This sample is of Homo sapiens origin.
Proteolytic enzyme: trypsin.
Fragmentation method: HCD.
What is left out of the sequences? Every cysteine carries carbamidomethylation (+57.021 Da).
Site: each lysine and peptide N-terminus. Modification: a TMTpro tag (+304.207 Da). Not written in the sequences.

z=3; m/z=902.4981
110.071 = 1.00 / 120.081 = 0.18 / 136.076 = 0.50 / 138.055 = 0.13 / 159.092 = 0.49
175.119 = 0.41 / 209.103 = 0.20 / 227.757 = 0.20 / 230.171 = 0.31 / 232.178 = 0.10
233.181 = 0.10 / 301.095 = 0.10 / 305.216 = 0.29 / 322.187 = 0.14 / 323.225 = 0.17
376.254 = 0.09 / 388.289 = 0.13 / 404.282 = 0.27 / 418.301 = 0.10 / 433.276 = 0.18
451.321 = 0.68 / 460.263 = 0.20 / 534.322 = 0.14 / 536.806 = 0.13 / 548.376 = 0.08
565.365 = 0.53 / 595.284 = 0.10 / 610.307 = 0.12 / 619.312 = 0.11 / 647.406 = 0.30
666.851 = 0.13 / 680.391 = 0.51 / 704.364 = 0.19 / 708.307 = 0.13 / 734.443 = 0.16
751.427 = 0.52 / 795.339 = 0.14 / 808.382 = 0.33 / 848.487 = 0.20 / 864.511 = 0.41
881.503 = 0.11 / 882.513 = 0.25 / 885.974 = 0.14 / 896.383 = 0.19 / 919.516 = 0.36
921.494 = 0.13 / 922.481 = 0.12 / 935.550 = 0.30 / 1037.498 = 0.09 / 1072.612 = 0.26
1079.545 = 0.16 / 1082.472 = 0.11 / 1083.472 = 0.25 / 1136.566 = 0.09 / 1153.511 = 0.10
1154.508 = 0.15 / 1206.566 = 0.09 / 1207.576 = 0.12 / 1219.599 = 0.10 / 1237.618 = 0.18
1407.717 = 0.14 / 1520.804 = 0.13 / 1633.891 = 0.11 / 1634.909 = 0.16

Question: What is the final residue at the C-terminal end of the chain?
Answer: It is lysine (K).

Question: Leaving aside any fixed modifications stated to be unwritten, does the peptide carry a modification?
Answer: Yes - deamidation on N18.

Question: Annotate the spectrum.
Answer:
451.321: y1
565.365: y2
680.391: y3
751.427: y4
864.511: y5
935.550: y6
1072.612: y7
536.806: y7(2+)
433.276: b1
534.322: b2
647.406: b3
734.443: b4
848.487: b5
919.516: b6
1079.545: b7
1136.566: b8
1237.618: b9
1407.717: b11
1520.804: b12
1633.891: b13
885.974: b14(2+)
921.494: b15(2+)
1219.599: b9-18
209.103: internal HA
322.187: internal IHA
110.071: H immonium
305.216: tag ion

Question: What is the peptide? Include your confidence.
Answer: {"QTISNACGTIGLIHAIAN(+0.98)NK": "very high, 98%"}

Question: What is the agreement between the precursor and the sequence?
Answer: With a calculated m/z of 902.5015, the error comes to -3.8 ppm.